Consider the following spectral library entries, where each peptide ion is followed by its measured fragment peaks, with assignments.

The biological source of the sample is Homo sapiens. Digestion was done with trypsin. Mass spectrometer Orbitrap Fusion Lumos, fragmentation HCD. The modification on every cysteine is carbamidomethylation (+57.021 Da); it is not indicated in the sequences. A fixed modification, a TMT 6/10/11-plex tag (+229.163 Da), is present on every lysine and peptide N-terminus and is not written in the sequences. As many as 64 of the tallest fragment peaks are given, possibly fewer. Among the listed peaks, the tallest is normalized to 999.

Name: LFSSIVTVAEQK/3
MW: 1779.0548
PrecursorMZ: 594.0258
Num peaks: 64
110.0711 60
120.0808 111 imm F
173.0921 56 int AE-CO
173.1284 151 int SI-CO
175.1189 87
178.3292 241
183.1126 122 int SI-H2O
201.0870 70 int AE
201.1231 115 int SI
230.1703 775 intact tag
244.1579 62 y2-NH3^2
317.2019 120
337.2252 56
341.6919 81
343.2549 104 b1
376.2764 715 y1
377.2083 65
380.2345 86
389.2403 68
402.2934 93
430.2868 633
480.2928 250
487.3087 175 y2-NH3
489.2988 223
490.3250 69 b2
504.3353 654 y2
515.8300 71
529.3459 102
577.3550 72 b3
579.8887 337
600.3843 188
615.3661 137 y3-H2O
616.3527 67 y3-NH3
633.3777 612 y3
646.3766 309 b4-H2O
664.3870 789 b4
681.4127 513
686.3994 62 y4-H2O
687.3939 78 y4-NH3
704.4146 881 y4
713.4668 60
716.4250 92
749.4763 156 a5
759.4620 180 b5-H2O
766.5051 85
767.5044 94
770.4866 176
777.4709 999 b5
794.4955 280
795.5001 305
803.4826 149 y5
828.5032 57
829.5061 83
846.5333 98
868.4977 70
876.5377 367 b6
885.5143 417
886.5178 640 y6-H2O
904.5290 178 y6
933.5668 62
959.5753 542 b7-H2O
977.5845 272 b7
984.5822 76
985.5841 119 y7-H2O
Match probability: 99%

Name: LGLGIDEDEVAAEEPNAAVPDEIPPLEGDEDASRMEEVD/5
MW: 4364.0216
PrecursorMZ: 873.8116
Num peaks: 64
134.0445 86 y1
178.3236 219
183.1490 73
212.1028 272 int PN
213.0867 283 int PD
233.1130 148 y2
245.0768 442 int DE
259.0922 76 int EE
283.1402 475 int PNA
308.1972 101 int IPP
314.1354 74
323.1346 87
342.1303 834 int PDE
343.2551 97 b1
354.1776 401 int PNAA
358.1620 74 int IDE
360.1038 227 int DED
394.1728 119
427.2198 220
437.2372 136 int EIPP
453.2460 222 int PNAAV
455.2143 353 int PDEI
465.2096 108
489.1457 84 int DEDE
513.3602 268 b3
521.7859 99
552.2688 93 int PDEIP
570.3820 320 b4
586.3063 163
609.2880 143 int PPLEGD
612.2638 107
635.8403 169
655.4708 79 a5
671.3582 145
683.3078 110
683.4660 695 b5
714.3109 157
754.3428 91
764.8337 144
778.8303 570
782.3663 103
798.4921 520 b6
819.3333 83
828.3644 187
853.3802 213
865.3732 77 y7
886.3792 82 y16-NH3^2
894.8841 900 y16^2
927.5359 316 b7
936.4098 178 y8
976.9846 107
1042.5605 509 b8
1051.4413 85 y9
1120.4236 105
1143.6030 93 a9
1171.6031 999 b9
1180.4764 85 y10
1270.6699 228 b10
1341.7084 166 b11
1352.5233 104 y12
1412.7435 101 b12
1541.7751 76 b13
1556.6560 112
1670.8430 73 b14
Match probability: 99%

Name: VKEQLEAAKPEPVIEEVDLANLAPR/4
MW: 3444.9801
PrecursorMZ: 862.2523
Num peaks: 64
120.0806 94
169.1333 103 int PV-CO
175.1187 98 y1
178.3261 478
197.1287 78 int PV
230.1699 489 intact tag
255.1456 171 y2-NH3
272.1717 194 y2
329.2405 104 b1
343.2108 132 y3
408.2733 252 b3^2
456.2914 110 y4
458.3062 137
472.3041 290 b4^2
514.8459 87
528.8472 157 b5^2
553.0271 67
562.3572 469 b9^3
570.3366 237 y5
593.3657 391 b6^2
628.3892 237
628.8843 277 b7^2
637.7224 999 b11^3
641.3726 331 y6
664.4048 156 b8^2
670.0742 201 b12^3
693.7639 265
702.7564 112
703.0970 624 b13^3
731.7975 80
740.4491 77
740.7901 411 b14^3
754.4566 640 y7
764.9703 123
765.4730 192
783.8060 354 b15^3
826.8170 431 b16^3
829.0386 106
843.0314 614 b9^2
858.0009 230 prec-NH3^4
858.2477 140 prec-NH3^4 M+1
858.4902 86
860.1783 84
869.4838 610 y8
878.0104 69
878.5170 159
898.1848 438 b18^3
956.0804 298 b11^2
968.5491 379 y9
977.0833 81
1035.6061 68
1040.6370 128
1054.1425 189 b13^2
1097.2893 210
1097.6128 658
1110.6859 88 b14^2
1175.2003 94 b15^2
1185.7324 81 b6
1226.6367 410 y11
1239.7338 103 b16^2
1327.7953 94 b8
1339.7150 265 y12
1535.8407 259 y14
1761.9299 81 y16
Match probability: 99%

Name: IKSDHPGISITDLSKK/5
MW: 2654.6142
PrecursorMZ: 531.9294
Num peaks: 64
110.0706 86 imm H
120.0800 50
136.0753 31
148.8242 33
155.0809 106 int PG
173.1277 170 int IS-CO
175.1182 44
178.3209 59
201.1226 93 int IS
230.1692 154 intact tag
240.1700 48
268.1643 45 int PGI
337.1869 76
347.2151 51 b5^3
355.1978 42 int PGIS
376.2758 141 y1
392.5687 28
398.5733 327 b7^3
410.7864 121 y3^2
426.9367 152
430.7721 28
436.2696 44 b8^3
447.3136 27
451.2868 81
451.7892 999 b4^2
459.2754 192
465.2791 128 b9^3
467.3284 326 y4^2
484.9371 26
493.6388 28
498.3228 42
506.3210 198
511.3127 37 b5-H2O^2
519.8152 69
520.3187 958 b5^2
524.8415 214 y5^2
539.6710 89 y11^3
566.3653 27 y6-H2O^2
574.8644 43
575.3655 713 y6^2
582.3046 26
597.3564 132 b7^2
625.8810 32
631.4017 40
631.9083 200 y7^2
634.3696 61
639.8959 51
653.8999 44 b8^2
658.3610 52
659.3477 31
666.4219 61 y8-H2O^2
674.9207 59
675.4241 605 y8^2
676.4150 26
688.4071 85 b9-H2O^2
704.4150 27
704.9189 39
731.9654 120 y9^2
760.4763 137 y10^2
763.4097 82
862.4779 182
902.5703 53 b4
993.6008 36
1193.7089 27 b7
Match probability: 99%